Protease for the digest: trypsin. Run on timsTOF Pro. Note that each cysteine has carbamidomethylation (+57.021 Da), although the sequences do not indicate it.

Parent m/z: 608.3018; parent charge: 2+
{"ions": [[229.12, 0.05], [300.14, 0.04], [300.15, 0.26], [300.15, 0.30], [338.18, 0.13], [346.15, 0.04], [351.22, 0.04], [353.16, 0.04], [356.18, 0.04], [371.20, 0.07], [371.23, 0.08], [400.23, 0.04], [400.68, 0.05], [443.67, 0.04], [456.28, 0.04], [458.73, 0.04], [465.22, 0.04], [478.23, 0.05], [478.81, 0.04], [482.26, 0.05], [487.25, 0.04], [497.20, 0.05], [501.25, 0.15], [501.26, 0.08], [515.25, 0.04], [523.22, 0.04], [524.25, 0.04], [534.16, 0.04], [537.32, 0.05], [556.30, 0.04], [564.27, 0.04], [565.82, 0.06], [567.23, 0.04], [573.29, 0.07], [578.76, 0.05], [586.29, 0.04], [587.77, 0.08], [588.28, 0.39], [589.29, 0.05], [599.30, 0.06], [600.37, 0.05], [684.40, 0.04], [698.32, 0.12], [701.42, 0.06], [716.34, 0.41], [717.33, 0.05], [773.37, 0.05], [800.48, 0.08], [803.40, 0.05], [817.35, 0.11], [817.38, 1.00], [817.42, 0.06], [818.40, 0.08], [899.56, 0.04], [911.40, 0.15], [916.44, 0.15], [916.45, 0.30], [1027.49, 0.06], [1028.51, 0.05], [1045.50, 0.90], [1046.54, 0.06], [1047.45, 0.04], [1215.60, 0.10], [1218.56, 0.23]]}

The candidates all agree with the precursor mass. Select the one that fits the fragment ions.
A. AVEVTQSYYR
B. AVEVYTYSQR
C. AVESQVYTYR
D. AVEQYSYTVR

Answer: A
b and y ions with a match: 9 for A, 5 for B, 6 for C and 4 for D.

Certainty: confident
Assignments:
- 229.12: int(VE)
- 300.15: b3
- 338.18: y2
- 458.73: y7++
- 482.26: b5-H2O
- 501.25: y3
- 564.27: y9-NH3++
- 588.28: y4
- 599.30: precursor-H2O++
- 716.34: y5
- 817.38: y6
- 916.45: y7
- 1027.49: y8-H2O
- 1045.50: y8
- 1215.60: precursor